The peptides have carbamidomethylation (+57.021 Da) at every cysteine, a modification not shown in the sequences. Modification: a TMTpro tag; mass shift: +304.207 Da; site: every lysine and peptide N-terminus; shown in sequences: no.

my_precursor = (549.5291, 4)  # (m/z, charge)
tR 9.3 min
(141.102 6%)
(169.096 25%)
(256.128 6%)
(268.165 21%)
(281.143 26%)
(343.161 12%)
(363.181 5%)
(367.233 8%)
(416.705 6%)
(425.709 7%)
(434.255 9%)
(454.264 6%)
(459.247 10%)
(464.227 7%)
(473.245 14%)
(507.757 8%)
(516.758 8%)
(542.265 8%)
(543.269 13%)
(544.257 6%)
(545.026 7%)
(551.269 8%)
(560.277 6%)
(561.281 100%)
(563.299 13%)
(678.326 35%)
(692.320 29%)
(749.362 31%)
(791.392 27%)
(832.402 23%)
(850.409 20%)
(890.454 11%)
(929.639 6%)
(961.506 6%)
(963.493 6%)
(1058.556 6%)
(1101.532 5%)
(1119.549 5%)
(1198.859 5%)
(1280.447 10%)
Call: EEDATLSSPAVVMPTMGR, probability 0.99
PTMs: only the fixed ones | Molecular formula: C86[13C]7H156N22[15N]2O32S2 | Calculated monoisotopic mass: 2194.0934 Da | Mass error: -2.8 ppm | Matched intensity: 80% | Backbone bonds with an ion: 13 of 17 | Organism: Homo sapiens | Precursor neutral mass: 2194.087 Da | Residues the ladder does not order: P9-A10, M16-R18
Fragment assignments:
  363.181 y3+
  464.227 y4+
  561.281 y5+
  281.143 y5++
  692.320 y6+
  791.392 y7+
  890.454 y8+
  1058.556 y10+
  434.255 b1+
  563.299 b2+
  678.326 b3+
  749.362 b4+
  850.409 b5+
  963.493 b6+
  543.269 y5-H2O+
  544.257 y5-NH3+
  832.402 b5-H2O+
  1119.549 b8-H2O+
  545.026 precursor-H2O++++
  141.102 internal-PA-CO
  169.096 internal-PA
  256.128 internal-SPA
  268.165 internal-PAV
  343.161 internal-SSPA
  367.233 internal-PAVV

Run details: Sample from Homo sapiens. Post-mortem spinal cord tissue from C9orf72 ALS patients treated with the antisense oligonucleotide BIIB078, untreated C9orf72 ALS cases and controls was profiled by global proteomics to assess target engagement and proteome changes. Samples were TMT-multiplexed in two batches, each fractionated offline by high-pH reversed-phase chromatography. Recorded for this sample: run type: fraction series; material: spinal cord tissue; extract: high-pH reversed-phase peptide fraction; fraction: 60. The proteins underwent trypsin digestion. MS/MS on Orbitrap Astral, fragmentation by HCD.